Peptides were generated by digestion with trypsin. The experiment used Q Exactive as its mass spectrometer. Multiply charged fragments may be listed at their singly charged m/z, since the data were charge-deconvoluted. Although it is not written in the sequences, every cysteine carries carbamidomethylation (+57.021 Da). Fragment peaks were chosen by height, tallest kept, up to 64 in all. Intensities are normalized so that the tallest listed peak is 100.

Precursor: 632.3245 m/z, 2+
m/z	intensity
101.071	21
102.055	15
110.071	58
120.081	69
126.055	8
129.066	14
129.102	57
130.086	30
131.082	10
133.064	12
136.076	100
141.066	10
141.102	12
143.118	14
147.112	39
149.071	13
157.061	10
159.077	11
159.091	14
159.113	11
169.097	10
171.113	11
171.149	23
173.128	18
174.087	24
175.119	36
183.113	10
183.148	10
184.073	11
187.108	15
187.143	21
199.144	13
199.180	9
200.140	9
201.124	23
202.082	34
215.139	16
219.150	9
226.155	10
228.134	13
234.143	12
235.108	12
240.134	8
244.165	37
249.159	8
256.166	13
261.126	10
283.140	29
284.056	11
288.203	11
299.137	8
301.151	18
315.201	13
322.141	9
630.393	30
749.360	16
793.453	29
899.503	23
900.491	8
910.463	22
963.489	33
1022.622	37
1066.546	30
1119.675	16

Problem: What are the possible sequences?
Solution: NSVTLM[+15.9949]WTAPK 99%

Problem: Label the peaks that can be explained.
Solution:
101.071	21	?
102.055	15	?
110.071	58	?
120.081	69	?
126.055	8	?
129.066	14	?
129.102	57	y1-H2O
130.086	30	y1-NH3
131.082	10	?
133.064	12	?
136.076	100	?
141.066	10	?
141.102	12	?
143.118	14	?
147.112	39	y1
149.071	13	?
157.061	10	?
159.077	11	?
159.091	14	W immonium
159.113	11	?
169.097	10	?
171.113	11	?
171.149	23	?
173.128	18	?
174.087	24	a2
175.119	36	?
183.113	10	?
183.148	10	?
184.073	11	b2-H2O
187.108	15	?
187.143	21	?
199.144	13	?
199.180	9	?
200.140	9	?
201.124	23	?
202.082	34	b2
215.139	16	?
219.150	9	?
226.155	10	y2-H2O
228.134	13	?
234.143	12	?
235.108	12	?
240.134	8	?
244.165	37	y2
249.159	8	?
256.166	13	?
261.126	10	?
283.140	29	b3-H2O
284.056	11	?
288.203	11	?
299.137	8	?
301.151	18	b3
315.201	13	y3
322.141	9	?
630.393	30	?
749.360	16	y6
793.453	29	?
899.503	23	?
900.491	8	?
910.463	22	?
963.489	33	y8
1022.622	37	?
1066.546	30	?
1119.675	16	?